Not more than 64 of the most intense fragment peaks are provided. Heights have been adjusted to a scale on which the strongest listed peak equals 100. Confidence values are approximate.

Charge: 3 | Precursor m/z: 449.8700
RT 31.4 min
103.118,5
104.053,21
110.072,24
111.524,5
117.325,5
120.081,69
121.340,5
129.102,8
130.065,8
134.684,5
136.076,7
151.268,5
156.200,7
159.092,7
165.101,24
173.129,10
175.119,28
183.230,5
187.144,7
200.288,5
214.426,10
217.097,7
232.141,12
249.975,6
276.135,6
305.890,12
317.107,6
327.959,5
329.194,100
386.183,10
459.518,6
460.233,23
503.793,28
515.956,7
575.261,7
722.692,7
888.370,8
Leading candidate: FTHWNSDMPGR (0.99)
PTMs: none
Formula: C59H82N18O17S
Calculated monoisotopic mass: 1346.5826 Da
Mass error: +4.1 ppm
Explained intensity: 64%
From protein: Macrophage mannose receptor 1 (MRC1, P22897)
Protein's organism: Homo sapiens
Neutral mass: 1346.588 Da
Residues the ladder does not order: F1-H3, W4-S6
Peak assignments: y1 = 175.119 | y2 = 232.141 | y3 = 329.194 | y3++ = 165.101 | y4 = 460.233 | y5 = 575.261 | b3 = 386.183 | b7 = 888.370 | imm(M) = 104.053 | imm(H) = 110.072 | imm(F) = 120.081 | imm(W) = 159.092

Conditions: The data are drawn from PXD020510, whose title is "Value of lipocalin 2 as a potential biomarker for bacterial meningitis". Species sampled: Homo sapiens. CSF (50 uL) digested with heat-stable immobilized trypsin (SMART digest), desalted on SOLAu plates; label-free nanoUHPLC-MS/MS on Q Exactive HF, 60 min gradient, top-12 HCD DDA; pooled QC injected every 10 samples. Sample details: material: cerebrospinal fluid. Cleaved with trypsin. MS used: Q Exactive HF.